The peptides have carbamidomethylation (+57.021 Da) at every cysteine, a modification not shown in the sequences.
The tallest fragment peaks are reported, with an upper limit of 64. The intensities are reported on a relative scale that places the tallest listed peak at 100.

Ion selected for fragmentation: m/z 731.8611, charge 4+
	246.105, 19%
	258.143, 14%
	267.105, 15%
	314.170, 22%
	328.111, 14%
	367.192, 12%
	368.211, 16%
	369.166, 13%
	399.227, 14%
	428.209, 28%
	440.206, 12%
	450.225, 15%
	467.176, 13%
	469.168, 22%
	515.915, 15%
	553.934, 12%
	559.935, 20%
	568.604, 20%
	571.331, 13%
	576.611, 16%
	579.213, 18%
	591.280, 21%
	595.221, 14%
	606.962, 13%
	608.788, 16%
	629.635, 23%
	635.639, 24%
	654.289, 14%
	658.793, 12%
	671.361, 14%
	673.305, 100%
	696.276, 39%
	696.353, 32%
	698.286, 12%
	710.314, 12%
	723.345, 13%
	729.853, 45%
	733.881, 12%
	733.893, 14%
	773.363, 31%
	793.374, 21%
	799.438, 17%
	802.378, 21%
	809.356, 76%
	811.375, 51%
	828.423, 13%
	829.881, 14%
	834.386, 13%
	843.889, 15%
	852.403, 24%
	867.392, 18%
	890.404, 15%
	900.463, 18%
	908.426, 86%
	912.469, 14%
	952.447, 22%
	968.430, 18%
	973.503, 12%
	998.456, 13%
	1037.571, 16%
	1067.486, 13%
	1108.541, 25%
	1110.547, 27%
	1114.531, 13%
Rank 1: HEILQSHGQDAELSGTLSLVLTQCCK - 99%
Precursor mass error: -0.5 ppm; From protein: E3 ubiquitin-protein transferase RMND5A (RMND5A, Q9H871); Organism: Homo sapiens; Precursor neutral mass: 2923.415 Da; Residues the ladder does not order: H1-E2, Q5-A11, G15-T16, C24-K26
Fragment ions: 246.11 (int SGT), 258.14 (int LSG), 267.11 (b2), 314.17 (int AEL), 467.18 (y3), 515.92 (b14+++), 568.60 (b16+++), 595.22 (y4), 608.79 (b11++), 673.31 (b12++), 696.28 (y5), 729.85 (b13++), 733.88 (y13++), 773.36 (b14++), 793.37 (b15-NH3++), 809.36 (y6), 811.38 (y22+++), 843.89 (b16-NH3++), 852.40 (b16++), 890.40 (y7-H2O), 908.43 (y7), 952.45 (b18++), 1108.54 (y9)

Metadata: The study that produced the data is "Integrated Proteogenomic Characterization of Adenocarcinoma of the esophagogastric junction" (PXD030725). In terms of species, the sample is from Homo sapiens. Experimental condition: material: esophagogastric junction tissue. The proteins were cleaved with trypsin. Note that the instrument was autoflex.